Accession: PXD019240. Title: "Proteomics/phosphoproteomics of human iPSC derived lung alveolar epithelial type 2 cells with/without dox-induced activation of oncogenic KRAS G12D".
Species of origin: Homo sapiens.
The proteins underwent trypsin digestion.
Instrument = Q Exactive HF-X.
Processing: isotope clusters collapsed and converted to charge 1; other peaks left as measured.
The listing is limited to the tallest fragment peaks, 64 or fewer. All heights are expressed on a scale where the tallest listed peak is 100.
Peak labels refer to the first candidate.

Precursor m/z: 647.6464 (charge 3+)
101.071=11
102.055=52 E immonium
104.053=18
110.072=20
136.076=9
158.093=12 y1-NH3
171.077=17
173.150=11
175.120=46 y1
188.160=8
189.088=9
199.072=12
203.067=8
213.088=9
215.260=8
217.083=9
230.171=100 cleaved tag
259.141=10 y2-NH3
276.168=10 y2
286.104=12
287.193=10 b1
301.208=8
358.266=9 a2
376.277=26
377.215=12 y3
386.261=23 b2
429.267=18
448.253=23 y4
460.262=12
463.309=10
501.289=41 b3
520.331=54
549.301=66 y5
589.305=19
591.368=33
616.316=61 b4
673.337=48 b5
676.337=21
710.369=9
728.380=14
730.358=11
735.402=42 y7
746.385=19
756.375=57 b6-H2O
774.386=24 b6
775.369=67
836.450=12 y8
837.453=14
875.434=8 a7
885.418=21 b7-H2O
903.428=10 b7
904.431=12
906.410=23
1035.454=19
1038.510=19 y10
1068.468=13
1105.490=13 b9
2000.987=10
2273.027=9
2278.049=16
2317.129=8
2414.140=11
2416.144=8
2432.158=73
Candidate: (tmt)-GVDDGTESDTSVTATTR 0.99
Calculated monoisotopic mass: 1939.9173 Da
Share of listed intensity explained: 51%
Precursor neutral mass: 1939.917 Da
Residues the ladder does not order: S8-D9, S11-V12